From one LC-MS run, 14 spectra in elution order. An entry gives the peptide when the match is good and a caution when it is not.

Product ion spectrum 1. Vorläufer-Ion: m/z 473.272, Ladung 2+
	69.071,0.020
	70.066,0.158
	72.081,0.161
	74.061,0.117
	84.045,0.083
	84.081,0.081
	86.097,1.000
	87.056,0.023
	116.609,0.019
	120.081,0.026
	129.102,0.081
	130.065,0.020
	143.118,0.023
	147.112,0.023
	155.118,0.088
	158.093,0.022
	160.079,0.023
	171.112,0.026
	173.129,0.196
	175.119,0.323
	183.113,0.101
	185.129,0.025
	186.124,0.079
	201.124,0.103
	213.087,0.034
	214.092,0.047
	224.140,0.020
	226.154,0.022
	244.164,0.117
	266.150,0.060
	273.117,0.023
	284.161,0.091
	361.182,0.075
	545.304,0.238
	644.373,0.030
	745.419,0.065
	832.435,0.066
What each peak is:
175.119: y1 +R
361.182: y3 +AD
545.304: y5 +AI
644.373: y6 +V
745.419: y7 +T
201.124: b2 +LS
158.093: y1-NH3
273.117: y2-NH3
183.113: b2-H2O
284.161: b3-H2O
173.129: a2
143.118: internal VA-CO
171.112: internal VA
185.129: internal AI
72.081: immonium V
74.061: immonium T
86.097: immonium L/I
Proposed sequence: LSTVAIADR (0.99)
Residues the ladder does not order: L1-S2, A5-I6, A7-D8

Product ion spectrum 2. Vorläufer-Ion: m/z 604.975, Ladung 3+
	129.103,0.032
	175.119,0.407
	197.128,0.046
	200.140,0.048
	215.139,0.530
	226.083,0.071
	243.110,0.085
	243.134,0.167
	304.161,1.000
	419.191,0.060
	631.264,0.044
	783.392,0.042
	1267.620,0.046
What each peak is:
175.119: y1 +R
304.161: y2 +E
419.191: y3 +D
631.264: y5 +PD
243.134: b2 +LE
215.139: a2
243.110: internal NQ
Proposed sequence: LEENQILVSRPDDER (0.90)
Residues the ladder does not order: L1-E2, E3-R10, P11-D12

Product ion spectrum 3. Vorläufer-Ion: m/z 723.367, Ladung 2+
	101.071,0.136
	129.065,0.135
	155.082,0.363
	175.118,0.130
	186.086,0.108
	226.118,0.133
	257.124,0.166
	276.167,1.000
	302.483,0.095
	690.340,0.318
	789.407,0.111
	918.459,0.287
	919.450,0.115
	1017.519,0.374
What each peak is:
175.118: y1 +R
276.167: y2 +T
690.340: y6
789.407: y7 +V
918.459: y8 +E
1017.519: y9 +V
155.082: b2-H2O
226.118: b3-H2O
129.065: internal AG
186.086: internal GQ
257.124: internal AGQ
101.071: immonium Q
Proposed sequence: ATAGQVEVAIDDTR (0.90)
Residues the ladder does not order: A1-Q5, A9-D12

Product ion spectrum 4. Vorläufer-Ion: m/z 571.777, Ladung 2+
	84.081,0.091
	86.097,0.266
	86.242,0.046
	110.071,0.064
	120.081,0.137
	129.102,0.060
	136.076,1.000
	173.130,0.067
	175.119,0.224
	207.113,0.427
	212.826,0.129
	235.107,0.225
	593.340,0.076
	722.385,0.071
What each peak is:
175.119: y1 +R
593.340: y5
722.385: y6 +E
235.107: b2 +YA
207.113: a2
86.097: immonium L/I
120.081: immonium F
136.076: immonium Y
Proposed sequence: YAADEGITFR (0.90)
Residues the ladder does not order: Y1-A2, A3-D4, G6-F9

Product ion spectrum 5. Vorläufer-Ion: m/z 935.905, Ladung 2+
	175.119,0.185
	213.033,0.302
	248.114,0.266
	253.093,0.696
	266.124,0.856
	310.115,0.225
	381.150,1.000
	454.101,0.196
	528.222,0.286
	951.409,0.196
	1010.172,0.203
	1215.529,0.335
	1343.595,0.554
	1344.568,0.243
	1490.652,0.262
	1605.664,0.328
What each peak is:
175.119: y1 +R
951.409: y9
1215.529: y11 +TY
1343.595: y13 +GA
1490.652: y14 +F
1605.664: y15 +D
266.124: b3 +AGH
381.150: b4 +D
528.222: b5 +F
248.114: b3-H2O
253.093: internal HD
310.115: internal GHD
Proposed sequence: AGHDFGATYSEMESAAAR (0.90)
Residues the ladder does not order: A1-H3, G6-A7, T8-Y9, S10-A17

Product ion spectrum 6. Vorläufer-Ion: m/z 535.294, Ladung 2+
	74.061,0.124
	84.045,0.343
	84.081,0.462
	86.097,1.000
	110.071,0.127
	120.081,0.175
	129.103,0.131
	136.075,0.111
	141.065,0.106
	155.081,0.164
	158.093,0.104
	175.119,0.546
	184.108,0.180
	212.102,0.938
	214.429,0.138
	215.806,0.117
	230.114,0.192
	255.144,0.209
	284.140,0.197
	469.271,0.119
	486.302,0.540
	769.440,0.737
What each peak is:
175.119: y1 +R
486.302: y4 +PTL
769.440: y6 +PW
230.114: b3 +AGT
158.093: y1-NH3
469.271: y4-NH3
212.102: b3-H2O
284.140: internal PW
74.061: immonium T
86.097: immonium L/I
Proposed sequence: AGTAPWPTLR (0.90)
Residues the ladder does not order: A1-T3, P5-W6, P7-L9

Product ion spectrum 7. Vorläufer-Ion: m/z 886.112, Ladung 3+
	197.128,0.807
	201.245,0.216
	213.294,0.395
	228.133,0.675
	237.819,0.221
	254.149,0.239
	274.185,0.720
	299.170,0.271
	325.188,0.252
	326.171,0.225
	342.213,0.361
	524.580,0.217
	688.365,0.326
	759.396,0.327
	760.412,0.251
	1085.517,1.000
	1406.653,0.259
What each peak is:
274.185: y2 +VR
688.365: y6
759.396: y7 +A
1085.517: y10 +PND
1406.653: y13 +YSA
228.133: b3 +GLG
299.170: b4 +A
197.128: internal PV
326.171: internal PVE
Proposed sequence: GLGAAPVEGQKLEYSAPNDAGEVEVR (0.90)
Residues the ladder does not order: G1-G3, A5-E13, Y14-A16, P17-D19, G21-E24, V25-R26

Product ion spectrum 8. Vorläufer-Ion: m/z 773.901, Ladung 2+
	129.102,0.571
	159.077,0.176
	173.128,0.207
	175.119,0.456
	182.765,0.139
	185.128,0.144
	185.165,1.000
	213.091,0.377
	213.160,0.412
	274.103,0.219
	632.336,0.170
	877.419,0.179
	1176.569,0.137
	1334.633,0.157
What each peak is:
175.119: y1 +R
632.336: y6
877.419: y8 +NM
1176.569: y11 +DAL
1334.633: y13 +SA
213.160: b2 +LV
185.165: a2
159.077: internal SA
185.128: internal AL
274.103: internal SAD
Proposed sequence: LVSADALNMGVTAER (0.90)
Residues the ladder does not order: L1-V2, S3-A4, D5-L7, N8-M9, G10-E14

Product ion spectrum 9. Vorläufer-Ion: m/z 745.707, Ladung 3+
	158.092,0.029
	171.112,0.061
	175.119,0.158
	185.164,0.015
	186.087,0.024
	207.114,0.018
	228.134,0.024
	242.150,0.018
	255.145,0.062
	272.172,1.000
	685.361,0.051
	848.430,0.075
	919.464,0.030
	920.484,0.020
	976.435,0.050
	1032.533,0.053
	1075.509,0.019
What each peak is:
175.119: y1 +R
272.172: y2 +P
685.361: y6
848.430: y7 +Y
919.464: y8 +A
1032.533: y9 +I
976.435: b9
1075.509: b10 +V
158.092: y1-NH3
255.145: y2-NH3
171.112: a2
186.087: internal NA
228.134: internal VQ
242.150: internal QI
Proposed sequence: TPEKDGYNAVQIAYGQIDPR (0.90)
Residues the ladder does not order: T1-A9, G15-D18

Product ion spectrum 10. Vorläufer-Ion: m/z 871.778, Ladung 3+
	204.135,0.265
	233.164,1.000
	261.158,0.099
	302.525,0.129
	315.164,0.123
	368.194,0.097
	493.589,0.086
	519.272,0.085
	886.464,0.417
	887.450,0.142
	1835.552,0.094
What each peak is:
204.135: y2 +GK
519.272: y5 +SVE
886.464: y10
261.158: b2 +FI
315.164: y3-H2O
233.164: a2
368.194: internal PGAAA
Proposed sequence: FIGGVDIEGRPLEDSAAPGAAASVEGK (0.60)

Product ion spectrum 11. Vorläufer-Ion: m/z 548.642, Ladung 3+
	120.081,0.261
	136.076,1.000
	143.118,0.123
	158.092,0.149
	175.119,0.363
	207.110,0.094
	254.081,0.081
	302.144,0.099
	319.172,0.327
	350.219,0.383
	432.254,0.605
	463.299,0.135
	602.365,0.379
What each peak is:
175.119: y1 +R
319.172: y3 +SG
432.254: y4 +I
602.365: y6 +GI
350.219: b3 +VLH
463.299: b4 +I
158.092: y1-NH3
302.144: y3-NH3
136.076: immonium Y
Proposed sequence: VLHIVTSYEGIISGR (0.90)
Residues the ladder does not order: V1-H3, V5-E9, G10-I11, S13-G14

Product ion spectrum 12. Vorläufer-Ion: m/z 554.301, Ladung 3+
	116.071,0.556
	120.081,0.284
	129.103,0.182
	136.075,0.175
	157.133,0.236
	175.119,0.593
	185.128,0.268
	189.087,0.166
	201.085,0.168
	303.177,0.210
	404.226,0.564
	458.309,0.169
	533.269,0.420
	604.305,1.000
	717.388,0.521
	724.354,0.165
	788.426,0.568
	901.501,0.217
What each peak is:
175.119: y1 +R
303.177: y3 +GA
404.226: y4 +T
533.269: y5 +E
604.305: y6 +A
717.388: y7 +L
788.426: y8 +A
189.087: b2 +ST
157.133: internal LA-CO
185.128: internal LA
201.085: internal AE
Proposed sequence: STTTANLAIALAETGAR (0.99)
Residues the ladder does not order: S1-T2, T3-I9, G15-A16

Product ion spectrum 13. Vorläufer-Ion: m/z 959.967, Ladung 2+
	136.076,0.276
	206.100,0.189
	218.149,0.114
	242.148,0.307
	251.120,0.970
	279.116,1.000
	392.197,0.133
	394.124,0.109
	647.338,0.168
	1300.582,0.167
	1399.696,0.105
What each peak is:
218.149: y2 +AK
647.338: y6
1300.582: y11
1399.696: y12 +V
279.116: b2 +MF
392.197: b3 +I
251.120: a2
242.148: internal IQ
394.124: internal DDY
136.076: immonium Y
Proposed sequence: MFIQVDDYFLSNDLAK (0.90)
Residues the ladder does not order: M1-F2, D6-L10, S11-L14, A15-K16

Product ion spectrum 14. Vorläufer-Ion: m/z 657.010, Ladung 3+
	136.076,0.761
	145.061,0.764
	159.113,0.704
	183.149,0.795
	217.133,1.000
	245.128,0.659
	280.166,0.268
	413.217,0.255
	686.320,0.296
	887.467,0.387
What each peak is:
887.467: y7
145.061: b2 +SG
686.320: b7
413.217: internal PFPA
136.076: immonium Y
Proposed sequence: SGEPFPAPISVGYMYILK (0.60)

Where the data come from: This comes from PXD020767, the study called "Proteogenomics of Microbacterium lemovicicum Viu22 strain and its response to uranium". Species sampled: Microbacterium sp. LEw-1055. Sample details: strain: Viu22. The digest was prepared with trypsin. The peptides were measured on Q Exactive HF.